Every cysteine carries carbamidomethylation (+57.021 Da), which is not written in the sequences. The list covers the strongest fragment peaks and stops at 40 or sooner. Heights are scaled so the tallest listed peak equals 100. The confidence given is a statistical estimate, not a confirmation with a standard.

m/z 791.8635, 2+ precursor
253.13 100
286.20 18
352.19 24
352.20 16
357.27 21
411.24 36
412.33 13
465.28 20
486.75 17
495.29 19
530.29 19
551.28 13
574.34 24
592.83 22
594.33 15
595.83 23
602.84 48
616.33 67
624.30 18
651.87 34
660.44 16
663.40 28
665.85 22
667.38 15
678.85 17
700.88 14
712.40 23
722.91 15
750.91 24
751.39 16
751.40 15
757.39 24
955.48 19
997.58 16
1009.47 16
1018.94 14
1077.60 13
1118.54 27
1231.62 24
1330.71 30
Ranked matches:
1. FANQLHDEYLVSM[Oxidation] (prob. 0.99)
Chemical formula: C70H103N17O23S | Calculated monoisotopic mass: 1581.7133 Da | Explained intensity: 42% | Bonds covered: 6 of 12 | Protein: 26S proteasome regulatory subunit RPN3 (RPN3, P40016) | Protein positions: 467-479 | Observed mass: 1581.712 Da | Peptide ends: one end was not made by the enzyme | Order not shown by the fragments: F1-L5, H6-D7, S12-M13
Ions assigned:
m/z 253.13: y2+
m/z 352.19: y3+
m/z 465.28: y4+
m/z 574.34: b5+
m/z 616.33: b10++
m/z 665.85: b11++
m/z 757.39: y6+
m/z 955.48: b8+
m/z 1009.47: y8+
m/z 1118.54: b9+
m/z 1231.62: b10+
m/z 1330.71: b11+

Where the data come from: Organism(s): Saccharomyces cerevisiae. Recorded for this sample: strain: BY4741; material: isolated vacuoles; genotype: wild type; time: stationary phase. Digestion enzyme: trypsin. Fragment masses are of low resolution, good to about 0.5 m/z.